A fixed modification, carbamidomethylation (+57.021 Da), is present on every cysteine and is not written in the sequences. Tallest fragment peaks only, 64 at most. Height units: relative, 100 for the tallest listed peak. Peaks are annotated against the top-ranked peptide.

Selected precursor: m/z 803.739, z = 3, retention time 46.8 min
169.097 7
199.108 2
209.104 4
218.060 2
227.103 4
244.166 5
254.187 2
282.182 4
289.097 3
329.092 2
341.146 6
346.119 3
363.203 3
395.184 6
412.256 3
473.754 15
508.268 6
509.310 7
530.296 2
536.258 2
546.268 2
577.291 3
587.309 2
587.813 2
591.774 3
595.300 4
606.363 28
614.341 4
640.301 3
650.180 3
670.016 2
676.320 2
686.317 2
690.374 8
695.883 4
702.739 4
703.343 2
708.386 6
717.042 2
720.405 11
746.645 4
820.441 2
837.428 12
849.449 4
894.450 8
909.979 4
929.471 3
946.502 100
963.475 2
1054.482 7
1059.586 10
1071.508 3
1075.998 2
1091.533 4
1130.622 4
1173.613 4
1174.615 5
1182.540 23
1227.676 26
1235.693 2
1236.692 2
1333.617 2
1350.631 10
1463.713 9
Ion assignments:
internal PA	169.097
internal PE-CO	199.108
b2	209.104
internal GC	218.060
internal PE	227.103
y2	244.166
internal PAI	282.182
internal CQ	289.097
internal PEN	341.146
internal GCQ	346.119
internal PPPA	363.203
b3	395.184
y4	412.256
y9 2+	473.754
b4	508.268
y5	509.310
y10 2+	530.296
b5-H2O	577.291
b10 2+	591.774
b5	595.300
y6	606.363
y12 2+	614.341
b11 2+	640.301
b6-H2O	690.374
b6	708.386
y7	720.405
b7	837.428
y8	849.449
b8	894.450
y9-NH3	929.471
y9	946.502
b9	1054.482
y10	1059.586
y11	1130.622
b10	1182.540
y12	1227.676
b12	1350.631
b13	1463.713
Matches: {"AHWLSIEGCQPAIPENPPPAPK": "almost certain, 99%"}
Mods: only the fixed ones | Formula: C109H165N29O31S | Monoisotopic mass: 2408.1947 Da | Intensity explained: 84% | Bonds covered: 18 of 21 | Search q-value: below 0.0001 | Protein match: Transcription initiation factor TFIID subunit 6 (TAF6, P49848) | Observed mass: 2408.195 Da | Order not fixed by the main ion series: A1-H2, P19-A20, P21-K22

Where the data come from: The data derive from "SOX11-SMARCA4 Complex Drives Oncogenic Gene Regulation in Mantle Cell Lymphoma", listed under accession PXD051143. Origin (species): Homo sapiens. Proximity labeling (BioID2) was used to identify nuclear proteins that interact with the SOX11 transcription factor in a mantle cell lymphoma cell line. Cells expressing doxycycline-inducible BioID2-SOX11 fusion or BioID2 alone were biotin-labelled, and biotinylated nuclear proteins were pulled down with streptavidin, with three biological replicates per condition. Experimental condition: strain: JVM2; material: nuclear protein extract; genotype: BioID2 only (control); treatment: doxycycline 0.1 ug/mL and biotin 50 uM; time: 24 h; extract: streptavidin pull-down of biotinylated proteins. Proteins were proteolysed with trypsin. The peptide ions were fragmented by HCD; the mass spectrometer was Orbitrap Fusion Lumos.